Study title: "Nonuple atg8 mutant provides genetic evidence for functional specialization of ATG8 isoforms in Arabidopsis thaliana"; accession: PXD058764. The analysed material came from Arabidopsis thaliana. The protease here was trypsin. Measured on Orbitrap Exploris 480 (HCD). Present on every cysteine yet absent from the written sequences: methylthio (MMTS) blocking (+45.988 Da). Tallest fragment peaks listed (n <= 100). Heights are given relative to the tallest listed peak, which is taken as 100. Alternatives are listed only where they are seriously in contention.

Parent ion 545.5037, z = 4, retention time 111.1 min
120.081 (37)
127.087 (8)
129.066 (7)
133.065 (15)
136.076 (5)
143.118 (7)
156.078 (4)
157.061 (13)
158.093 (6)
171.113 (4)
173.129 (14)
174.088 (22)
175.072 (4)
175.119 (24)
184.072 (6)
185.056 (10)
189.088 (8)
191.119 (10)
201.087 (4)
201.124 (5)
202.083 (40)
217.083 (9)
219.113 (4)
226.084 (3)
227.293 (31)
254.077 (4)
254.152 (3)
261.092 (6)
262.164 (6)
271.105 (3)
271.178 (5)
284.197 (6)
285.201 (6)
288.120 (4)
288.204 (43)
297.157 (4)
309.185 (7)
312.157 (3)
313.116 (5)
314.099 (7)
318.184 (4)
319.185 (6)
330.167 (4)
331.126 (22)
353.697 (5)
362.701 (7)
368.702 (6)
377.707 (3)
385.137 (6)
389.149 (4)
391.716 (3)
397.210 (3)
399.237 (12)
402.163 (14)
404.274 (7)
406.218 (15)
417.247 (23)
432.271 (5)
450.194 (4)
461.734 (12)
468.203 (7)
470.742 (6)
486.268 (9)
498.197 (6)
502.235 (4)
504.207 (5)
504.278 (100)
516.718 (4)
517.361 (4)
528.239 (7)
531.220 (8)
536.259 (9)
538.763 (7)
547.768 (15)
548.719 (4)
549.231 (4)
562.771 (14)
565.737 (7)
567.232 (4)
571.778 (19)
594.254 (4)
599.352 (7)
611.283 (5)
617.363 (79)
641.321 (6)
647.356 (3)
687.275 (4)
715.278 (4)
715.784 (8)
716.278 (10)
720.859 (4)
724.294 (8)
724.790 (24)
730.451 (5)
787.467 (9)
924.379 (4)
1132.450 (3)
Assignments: 120.08: immonium F | 143.12: internal GI-CO | 157.06: internal SS-H2O | 158.09: y1-NH3 | 171.11: internal GI | 173.13: internal SI-CO | 174.09: a2 | 175.07: internal SS | 175.12: y1 | 184.07: b2-H2O | 185.06: b2-NH3 | 189.09: internal SE-CO | 191.12: internal AF-CO | 201.09: internal EA | 201.12: internal SI | 202.08: b2 | 217.08: internal SE | 219.11: internal AF | 271.18: y2-NH3 | 284.20: internal GIL | 288.12: internal SEA | 288.20: y2 | 309.19: y5++ | 312.16: internal LSE-H2O | 313.12: b3-H2O | 314.10: b3-NH3 | 330.17: internal LSE | 331.13: b3 | 385.14: b4-NH3 | 399.24: y3-H2O | 402.16: b4 | 417.25: y3 | 461.73: y8-H2O++ | 470.74: y8++ | 486.27: y4-H2O | 504.28: y4 | 531.22: b5-H2O | 536.26: y9++ | 549.23: b5 | 562.77: y10-H2O++ | 571.78: y10++ | 599.35: y5-H2O | 617.36: y5 | 730.45: y6 | 787.47: y7 | 924.38: b9
Interpretation: NSEAFSSNSIAMEGILSELR with an aluminium ion in place of three protons (+23.958 Da); the site is not settled (confidence 90%)
Observed mass: 2177.986 Da